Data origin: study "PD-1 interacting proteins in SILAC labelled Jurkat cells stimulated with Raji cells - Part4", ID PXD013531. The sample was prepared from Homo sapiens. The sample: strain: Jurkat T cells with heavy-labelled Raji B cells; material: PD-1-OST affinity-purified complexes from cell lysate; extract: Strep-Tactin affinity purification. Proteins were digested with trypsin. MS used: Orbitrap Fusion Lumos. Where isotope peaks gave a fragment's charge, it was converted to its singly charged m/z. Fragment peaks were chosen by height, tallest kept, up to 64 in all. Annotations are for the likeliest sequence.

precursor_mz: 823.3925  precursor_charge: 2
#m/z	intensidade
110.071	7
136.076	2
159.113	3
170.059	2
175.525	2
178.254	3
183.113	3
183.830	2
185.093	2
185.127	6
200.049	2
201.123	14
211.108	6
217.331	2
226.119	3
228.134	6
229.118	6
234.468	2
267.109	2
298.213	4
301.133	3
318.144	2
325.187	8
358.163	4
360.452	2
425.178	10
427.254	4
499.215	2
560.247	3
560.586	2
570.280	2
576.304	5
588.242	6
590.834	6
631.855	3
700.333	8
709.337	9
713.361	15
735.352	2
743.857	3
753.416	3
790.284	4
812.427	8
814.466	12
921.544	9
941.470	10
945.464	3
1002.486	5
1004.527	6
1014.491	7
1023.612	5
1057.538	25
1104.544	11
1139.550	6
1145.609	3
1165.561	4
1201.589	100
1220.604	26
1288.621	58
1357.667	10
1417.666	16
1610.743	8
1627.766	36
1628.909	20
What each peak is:
m/z 1201.589: y9
m/z 1288.621: y10
m/z 1417.666: y11
m/z 713.361: y5
m/z 201.123: a2
m/z 1104.544: y8
m/z 941.470: y7
m/z 709.337: y11++
m/z 812.427: y6
m/z 700.333: y11-H2O++
m/z 110.071: Imm-H
m/z 185.127: y1
m/z 211.108: b2-H2O
m/z 229.118: b2
m/z 576.304: y4
m/z 358.163: b3
m/z 298.213: y2
m/z 185.093: internal SP
m/z 136.076: Imm-Y
Call: EVESPYEVHDYIR[Label:13C(6)15N(4)] - high
Modifications: a heavy SILAC label on R13; Chemical formula: C67[13C]6H106N14[15N]4O25; Calculated monoisotopic mass: 1644.7659 Da; Mass error: +2.7 ppm; Backbone bonds with an ion: 10 of 12; Protein: GRB10-interacting GYF protein 2 (GIGYF2, Q6Y7W6); Species: Homo sapiens; Measured neutral mass: 1644.770 Da